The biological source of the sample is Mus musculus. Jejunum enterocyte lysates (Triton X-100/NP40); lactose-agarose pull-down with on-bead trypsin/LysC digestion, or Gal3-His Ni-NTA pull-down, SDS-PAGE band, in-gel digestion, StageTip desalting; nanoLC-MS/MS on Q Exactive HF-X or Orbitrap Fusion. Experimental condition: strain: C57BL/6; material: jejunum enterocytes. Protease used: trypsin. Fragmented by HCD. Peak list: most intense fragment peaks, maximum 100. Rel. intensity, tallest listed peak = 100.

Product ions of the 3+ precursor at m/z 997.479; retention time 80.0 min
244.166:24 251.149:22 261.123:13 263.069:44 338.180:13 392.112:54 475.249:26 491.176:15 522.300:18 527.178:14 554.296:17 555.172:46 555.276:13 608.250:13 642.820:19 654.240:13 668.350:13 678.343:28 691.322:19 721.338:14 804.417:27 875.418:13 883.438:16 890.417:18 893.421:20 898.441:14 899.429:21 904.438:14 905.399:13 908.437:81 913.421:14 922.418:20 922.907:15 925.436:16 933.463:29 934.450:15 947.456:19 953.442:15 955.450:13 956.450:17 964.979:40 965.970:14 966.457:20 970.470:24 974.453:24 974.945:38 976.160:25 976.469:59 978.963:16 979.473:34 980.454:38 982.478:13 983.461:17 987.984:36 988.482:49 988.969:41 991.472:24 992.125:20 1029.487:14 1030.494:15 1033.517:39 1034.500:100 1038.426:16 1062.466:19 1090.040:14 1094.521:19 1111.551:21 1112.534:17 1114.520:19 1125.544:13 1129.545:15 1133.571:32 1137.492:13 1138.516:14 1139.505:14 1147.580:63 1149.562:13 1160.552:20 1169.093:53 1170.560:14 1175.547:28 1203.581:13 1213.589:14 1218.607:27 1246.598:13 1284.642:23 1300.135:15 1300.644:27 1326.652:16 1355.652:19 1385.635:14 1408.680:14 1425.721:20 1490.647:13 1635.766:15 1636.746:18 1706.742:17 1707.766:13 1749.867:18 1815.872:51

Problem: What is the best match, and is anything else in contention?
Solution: M[Oxidation]DEYVASLHLPTFDAHLTELTDEQAK
Probability correct: 99%

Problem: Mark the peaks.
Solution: 251.149 is int. LH, 263.069 is b2, 338.180 is int. SLH, 392.112 is b3, 475.249 is y4, 491.176 is b4-CH4SO, 527.178 is a4, 555.172 is b4, 642.820 is y11²⁺, 654.240 is b5, 678.343 is y12²⁺, 691.322 is y6, 804.417 is y7, 899.429 is y16-H2O²⁺, 908.437 is y16²⁺, 913.421 is b16-H2O²⁺, 922.418 is b16²⁺, 933.463 is y8, 964.979 is y17²⁺, 978.963 is b17²⁺, 979.473 is b17²⁺ 13C, 991.472 is precursor-H2O³⁺, 1029.487 is b18²⁺, 1033.517 is y18²⁺, 1034.500 is y9, 1062.466 is b9, 1090.040 is y19²⁺, 1133.571 is y20²⁺, 1147.580 is y10, 1169.093 is y21²⁺, 1175.547 is b10, 1218.607 is y22²⁺, 1284.642 is y11, 1300.135 is y23²⁺, 1300.644 is y23²⁺ 13C, 1355.652 is b12-H2O, 1635.766 is b14, 1706.742 is b15, 1815.872 is y16

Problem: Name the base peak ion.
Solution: That's y9 at m/z 1034.500, in other words the last 9 residues (TELTDEQAK), charge 1+.

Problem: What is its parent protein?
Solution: Putative adenosylhomocysteinase 3 (Ahcyl2, Q68FL4), residues 571 to 596.

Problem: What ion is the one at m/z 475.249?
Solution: The peak at m/z 475.249 comes from y4, that is, the last 4 residues (EQAK), charge 1+.

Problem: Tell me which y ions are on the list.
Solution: y4, y6, y7, y8, y9, y10, y11, y12, y16, y17, y18, y19, y20, y21, y22 and y23.